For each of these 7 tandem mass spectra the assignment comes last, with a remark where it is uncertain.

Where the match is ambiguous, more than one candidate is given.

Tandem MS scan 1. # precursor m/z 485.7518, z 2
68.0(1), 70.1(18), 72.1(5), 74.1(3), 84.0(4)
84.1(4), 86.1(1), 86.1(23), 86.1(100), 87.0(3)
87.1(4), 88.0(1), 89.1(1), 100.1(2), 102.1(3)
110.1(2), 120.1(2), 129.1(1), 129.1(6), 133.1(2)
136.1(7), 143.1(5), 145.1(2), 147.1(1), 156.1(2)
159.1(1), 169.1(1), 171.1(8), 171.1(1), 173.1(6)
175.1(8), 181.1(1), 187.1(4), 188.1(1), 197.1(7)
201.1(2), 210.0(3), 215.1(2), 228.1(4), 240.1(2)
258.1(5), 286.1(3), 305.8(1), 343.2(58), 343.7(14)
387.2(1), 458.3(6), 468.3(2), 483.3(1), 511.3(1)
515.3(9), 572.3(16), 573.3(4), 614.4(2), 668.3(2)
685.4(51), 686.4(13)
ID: AVDTKKT[Phospho]K
Conf.: high, 85%
Other candidates: none close
Modified residues: phosphorylation on T7
Theoretical neutral mass: 969.4896 Da
Mass error: -0.6 ppm
Protein's organism: Homo sapiens
Order taken from the database: A1-V2, T4-K5, K6-K8
Marked peaks: 72.1: immonium V; 129.1: y1-H2O; 143.1: a2; 171.1: b2; 258.1: a3; 286.1: b3; 343.2: y5^2; 515.3: b5; 685.4: y5; 686.4: y5+i

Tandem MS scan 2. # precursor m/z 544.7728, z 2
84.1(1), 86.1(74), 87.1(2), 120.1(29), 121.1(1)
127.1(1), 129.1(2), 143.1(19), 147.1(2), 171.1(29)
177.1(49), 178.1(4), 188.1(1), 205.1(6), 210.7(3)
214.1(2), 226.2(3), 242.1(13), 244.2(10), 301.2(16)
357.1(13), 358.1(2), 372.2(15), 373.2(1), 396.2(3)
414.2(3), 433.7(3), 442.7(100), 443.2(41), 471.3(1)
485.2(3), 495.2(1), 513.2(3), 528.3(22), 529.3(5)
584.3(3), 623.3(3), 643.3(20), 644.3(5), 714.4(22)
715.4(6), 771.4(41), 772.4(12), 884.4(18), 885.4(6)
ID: Y[Phospho]LGETKIGK
Conf.: very high, 99%
Other candidates: none close
Modified residues: phosphorylation on Y1
Theoretical neutral mass: 1087.5315 Da
Mass error: -0.4 ppm
Order taken from the database: Y1-L2, E4-I7
Marked peaks: 86.1: immonium L/I; 147.1: y1; 357.1: b2; 358.1: b2+i; 396.2: b3-H2O; 414.2: b3; 443.2: b7^2; 528.3: y5-H2O; 714.4: y7-H2O

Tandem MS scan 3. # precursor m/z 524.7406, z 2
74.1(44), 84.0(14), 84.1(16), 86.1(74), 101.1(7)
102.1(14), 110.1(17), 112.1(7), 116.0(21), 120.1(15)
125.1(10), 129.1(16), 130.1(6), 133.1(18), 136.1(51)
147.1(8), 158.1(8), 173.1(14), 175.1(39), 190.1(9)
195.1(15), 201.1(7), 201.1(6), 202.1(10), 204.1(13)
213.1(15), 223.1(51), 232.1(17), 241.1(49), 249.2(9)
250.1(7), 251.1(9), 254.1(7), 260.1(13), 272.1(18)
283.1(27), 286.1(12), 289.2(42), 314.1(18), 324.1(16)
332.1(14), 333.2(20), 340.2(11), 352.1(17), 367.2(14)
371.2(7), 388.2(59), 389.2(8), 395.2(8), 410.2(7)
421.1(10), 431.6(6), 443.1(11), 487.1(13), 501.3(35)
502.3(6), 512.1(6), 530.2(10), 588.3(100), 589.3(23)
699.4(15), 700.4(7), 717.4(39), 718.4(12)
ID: no peptide assigned

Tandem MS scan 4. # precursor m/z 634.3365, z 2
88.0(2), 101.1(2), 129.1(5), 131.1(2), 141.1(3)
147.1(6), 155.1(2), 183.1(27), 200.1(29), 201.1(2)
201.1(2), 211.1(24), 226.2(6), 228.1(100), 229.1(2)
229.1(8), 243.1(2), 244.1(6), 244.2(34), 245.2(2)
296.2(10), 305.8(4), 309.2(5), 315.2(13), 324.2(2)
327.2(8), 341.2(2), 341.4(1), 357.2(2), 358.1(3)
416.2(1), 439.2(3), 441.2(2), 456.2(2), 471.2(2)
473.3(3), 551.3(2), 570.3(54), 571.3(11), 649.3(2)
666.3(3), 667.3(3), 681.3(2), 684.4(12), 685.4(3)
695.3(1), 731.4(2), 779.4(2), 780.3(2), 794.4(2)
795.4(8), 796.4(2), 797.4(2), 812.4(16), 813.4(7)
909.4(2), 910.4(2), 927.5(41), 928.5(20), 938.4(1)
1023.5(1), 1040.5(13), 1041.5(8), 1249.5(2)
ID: KDQTAAS[Phospho]LLIK
Conf.: moderate, 80%
Other candidates: KDQT[Phospho]AASLLIK, very low, 20%
Protein's organism: Homo sapiens
Marked peaks (first sequence): 129.1: y1-H2O; 147.1: y1; 226.2: b2-H2O; 244.2: b2; 327.2: y5^2; 473.3: b4; 570.3: y10^2; 684.4: b7-H3PO4; 685.4: b7-H3PO4+i; 795.4: y7; 796.4: y7+i; 797.4: b8-H3PO4; 910.4: b9-H3PO4; 1023.5: b10-H3PO4

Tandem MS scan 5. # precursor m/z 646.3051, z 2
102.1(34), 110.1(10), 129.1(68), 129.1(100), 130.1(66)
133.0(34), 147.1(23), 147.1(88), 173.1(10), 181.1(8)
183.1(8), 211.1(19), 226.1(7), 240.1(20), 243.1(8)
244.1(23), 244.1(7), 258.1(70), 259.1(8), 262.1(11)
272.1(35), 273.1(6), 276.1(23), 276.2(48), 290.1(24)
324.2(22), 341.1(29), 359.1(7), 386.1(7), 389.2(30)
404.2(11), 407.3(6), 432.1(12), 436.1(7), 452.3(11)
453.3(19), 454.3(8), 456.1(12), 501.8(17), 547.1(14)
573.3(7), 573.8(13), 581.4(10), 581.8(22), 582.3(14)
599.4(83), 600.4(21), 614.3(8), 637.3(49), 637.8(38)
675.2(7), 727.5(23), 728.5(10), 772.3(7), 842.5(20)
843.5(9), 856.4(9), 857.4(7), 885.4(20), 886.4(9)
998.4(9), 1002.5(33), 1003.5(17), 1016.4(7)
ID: KGSDSSIPDEEK
Conf.: high, 85%
Other candidates: none close
Modified residues: none
Theoretical neutral mass: 1290.5939 Da
Mass error: +1.3 ppm
Order taken from the database: G2-I7, D9-E10
Marked peaks: 129.1: y1-H2O; 147.1: y1; 276.2: y2; 582.3: y11^2; 637.3: precursor-H2O^2; 675.2: b7; 772.3: b8; 998.4: b10-H2O; 1016.4: b10

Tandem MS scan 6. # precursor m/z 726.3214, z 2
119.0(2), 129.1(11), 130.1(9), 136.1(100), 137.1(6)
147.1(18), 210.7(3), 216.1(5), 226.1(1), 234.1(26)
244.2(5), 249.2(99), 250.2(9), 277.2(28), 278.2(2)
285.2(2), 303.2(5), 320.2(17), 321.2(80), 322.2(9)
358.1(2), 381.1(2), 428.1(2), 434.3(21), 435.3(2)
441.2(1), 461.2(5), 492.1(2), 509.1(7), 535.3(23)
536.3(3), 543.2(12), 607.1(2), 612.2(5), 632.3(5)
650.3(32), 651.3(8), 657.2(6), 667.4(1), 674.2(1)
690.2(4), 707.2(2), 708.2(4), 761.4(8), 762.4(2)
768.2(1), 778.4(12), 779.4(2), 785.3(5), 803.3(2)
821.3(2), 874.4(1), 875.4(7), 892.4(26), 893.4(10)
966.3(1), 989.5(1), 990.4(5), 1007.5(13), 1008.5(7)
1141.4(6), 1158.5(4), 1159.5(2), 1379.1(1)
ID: AGSSKY[Phospho]QWGIM[Oxidation]K
Conf.: low, 45%
Other candidates: AGSS[Phospho]KYQWGIM[Oxidation]K, very low, 35%; AGS[Phospho]SKYQWGIM[Oxidation]K, very low, 5%
Protein's organism: Homo sapiens
Marked peaks (first sequence): 129.1: b2; 147.1: y1; 216.1: b3; 277.2: y2-NH3; 285.2: b4-H2O; 303.2: b4; 632.3: y5-H2O; 650.3: y5; 651.3: y5+i; 657.2: b6-NH3; 674.2: b6; 761.4: y6-NH3; 762.4: y6-NH3+i; 778.4: y6; 779.4: y6+i; 785.3: b7-NH3; 1141.4: b10-NH3; 1158.5: b10; 1159.5: b10+i

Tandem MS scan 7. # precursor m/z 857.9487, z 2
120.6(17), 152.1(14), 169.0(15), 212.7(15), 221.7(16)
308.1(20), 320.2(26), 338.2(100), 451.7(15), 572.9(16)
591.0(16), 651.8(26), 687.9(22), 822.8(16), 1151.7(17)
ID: no peptide assigned

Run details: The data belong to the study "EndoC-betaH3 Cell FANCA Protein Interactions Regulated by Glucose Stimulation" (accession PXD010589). This sample is of Homo sapiens origin. Cell lysates immunoprecipitated with anti-FANCA or rabbit IgG magnetic beads, eluted with NH4OH/EDTA, SDS-PAGE, in-gel TCEP/iodoacetamide reduction-alkylation and trypsin digestion; nanoLC C18 reversed-phase DDA on Orbitrap (Fusion Lumos or Q Exactive HF). Low-resolution MS/MS; allow 0.5 m/z on fragment masses.